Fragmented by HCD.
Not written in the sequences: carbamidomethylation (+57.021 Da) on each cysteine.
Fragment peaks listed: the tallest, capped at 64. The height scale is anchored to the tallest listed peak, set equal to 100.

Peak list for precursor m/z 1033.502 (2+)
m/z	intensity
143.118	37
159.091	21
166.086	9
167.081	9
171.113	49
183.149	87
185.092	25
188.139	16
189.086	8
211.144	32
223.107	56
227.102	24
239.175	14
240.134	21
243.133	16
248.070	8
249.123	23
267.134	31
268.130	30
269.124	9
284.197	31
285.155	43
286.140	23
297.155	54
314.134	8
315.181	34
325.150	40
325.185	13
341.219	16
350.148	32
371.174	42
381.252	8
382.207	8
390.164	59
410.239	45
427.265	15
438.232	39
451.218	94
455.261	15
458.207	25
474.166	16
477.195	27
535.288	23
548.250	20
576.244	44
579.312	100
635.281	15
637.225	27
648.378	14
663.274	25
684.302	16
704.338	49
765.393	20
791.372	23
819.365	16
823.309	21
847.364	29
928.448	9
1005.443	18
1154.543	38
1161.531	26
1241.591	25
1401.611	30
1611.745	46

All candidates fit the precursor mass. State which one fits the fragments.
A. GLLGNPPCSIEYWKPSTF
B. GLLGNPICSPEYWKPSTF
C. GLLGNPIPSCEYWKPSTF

Choice B, GLLGNPICSPEYWKPSTF.

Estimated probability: 0.99
Identified fragments: a2 at 143.118, immonium W at 159.091, y1 at 166.086, b2 at 171.113, y2-H2O at 249.123, y2 at 267.134, int PST-H2O at 268.130, int GNP at 269.124, b3 at 284.197, int LGN at 285.155, int PST at 286.140, int SPE at 314.134, int NPI at 325.185, b4 at 341.219, int PIC at 371.174, int LGNP at 382.207, int PEY at 390.164, a5 at 427.265, b5-NH3 at 438.232, y4 at 451.218, b5 at 455.261, int PICS at 458.207, int CSPE at 474.166, int SPEY at 477.195, b6-NH3 at 535.288, int PEYW at 576.244, y5 at 579.312, int PICSPE at 684.302, int PEYWK at 704.338, y6 at 765.393, y7 at 928.448, y9 at 1154.543, y10 at 1241.591, y11 at 1401.611, y13 at 1611.745